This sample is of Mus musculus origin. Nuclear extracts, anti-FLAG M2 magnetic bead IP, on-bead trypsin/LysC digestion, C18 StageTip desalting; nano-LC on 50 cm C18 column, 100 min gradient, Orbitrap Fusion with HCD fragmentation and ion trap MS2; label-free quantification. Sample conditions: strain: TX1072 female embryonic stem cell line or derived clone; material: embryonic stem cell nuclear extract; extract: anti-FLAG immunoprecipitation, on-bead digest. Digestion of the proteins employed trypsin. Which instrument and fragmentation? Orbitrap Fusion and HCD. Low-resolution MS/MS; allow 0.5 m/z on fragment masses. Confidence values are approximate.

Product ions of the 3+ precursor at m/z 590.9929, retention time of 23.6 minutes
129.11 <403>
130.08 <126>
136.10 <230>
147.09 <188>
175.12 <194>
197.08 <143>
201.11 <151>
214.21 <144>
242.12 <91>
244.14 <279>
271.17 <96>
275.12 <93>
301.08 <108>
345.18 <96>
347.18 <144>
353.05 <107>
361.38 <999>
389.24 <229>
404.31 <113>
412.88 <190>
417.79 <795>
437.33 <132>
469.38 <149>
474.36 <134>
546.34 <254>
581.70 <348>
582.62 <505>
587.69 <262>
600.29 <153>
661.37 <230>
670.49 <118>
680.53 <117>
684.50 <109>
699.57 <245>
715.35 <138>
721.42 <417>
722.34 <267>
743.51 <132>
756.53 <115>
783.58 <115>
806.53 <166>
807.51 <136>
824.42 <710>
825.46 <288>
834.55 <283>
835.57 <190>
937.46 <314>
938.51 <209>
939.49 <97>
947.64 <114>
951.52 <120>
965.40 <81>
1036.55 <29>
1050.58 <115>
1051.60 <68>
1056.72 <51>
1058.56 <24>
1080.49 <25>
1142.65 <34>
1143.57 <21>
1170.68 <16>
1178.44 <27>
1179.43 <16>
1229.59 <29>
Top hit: HRSIVQIIYDENRK
Confidence: low, 50%
Competing matches: HRSLVQIIYDENRK (low, 50%)
Neutral mass: 1769.957 Da
Labelled peaks for the leading candidate: 129.11 (y1-H2O), 136.10 (immonium Y), 147.09 (y1), 361.38 (b6++), 412.88 (y6++), 417.79 (b7++), 469.38 (y7++), 474.36 (b8++), 546.34 (y4), 661.37 (y5), 721.42 (b6), 824.42 (y6), 825.46 (y6 isotope), 834.55 (b7), 835.57 (b7 isotope), 937.46 (y7), 938.51 (y7 isotope), 947.64 (b8), 1050.58 (y8), 1051.60 (y8 isotope)